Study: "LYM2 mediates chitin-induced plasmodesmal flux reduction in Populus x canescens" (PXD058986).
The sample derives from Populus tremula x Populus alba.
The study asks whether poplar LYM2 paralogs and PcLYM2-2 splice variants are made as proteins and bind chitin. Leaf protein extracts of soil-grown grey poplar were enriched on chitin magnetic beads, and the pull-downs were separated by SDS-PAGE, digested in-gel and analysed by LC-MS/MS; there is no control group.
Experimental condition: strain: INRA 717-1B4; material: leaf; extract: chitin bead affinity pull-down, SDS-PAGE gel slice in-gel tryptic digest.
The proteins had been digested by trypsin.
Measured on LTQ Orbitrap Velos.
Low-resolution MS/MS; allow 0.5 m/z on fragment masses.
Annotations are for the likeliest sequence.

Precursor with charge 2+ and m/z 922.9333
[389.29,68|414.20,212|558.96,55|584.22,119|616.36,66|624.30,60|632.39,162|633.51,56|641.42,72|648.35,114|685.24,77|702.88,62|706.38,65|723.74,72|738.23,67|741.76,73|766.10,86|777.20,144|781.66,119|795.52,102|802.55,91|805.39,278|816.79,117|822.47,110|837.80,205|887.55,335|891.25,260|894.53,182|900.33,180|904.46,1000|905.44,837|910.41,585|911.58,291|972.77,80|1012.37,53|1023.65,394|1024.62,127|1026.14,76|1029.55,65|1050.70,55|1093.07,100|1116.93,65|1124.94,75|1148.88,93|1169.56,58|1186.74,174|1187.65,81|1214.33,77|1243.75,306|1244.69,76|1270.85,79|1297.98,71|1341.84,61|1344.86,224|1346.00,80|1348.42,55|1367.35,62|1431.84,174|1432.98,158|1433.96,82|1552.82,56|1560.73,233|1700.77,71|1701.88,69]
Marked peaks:
y3 +LEK 389.29
y5 +DQ 632.39
y6 +Y 795.52
y7 +D 910.41
y8 +I 1023.65
y9 +Y 1186.74
y10 +G 1243.75
y11 +T 1344.86
y12 +S 1431.84
y13 +E 1560.73
b3 +(+57.02)-LNE 414.20
b7 822.47
b9 +ID 1050.70
y9-NH3 1169.56
b5-H2O 584.22
b6-H2O 641.42
b7-NH3 805.39
b13-NH3 1552.82
y5 iso1 633.51
y7 iso1 911.58
y8 iso1 1024.62
y9 iso1 1187.65
y10 iso1 1244.69
y11 iso1 1346.00
y12 iso1 1432.98
Hits:
* (+57.02)-LNESTGYIDYDQLEK [moderate]
Observed mass: 1843.852 Da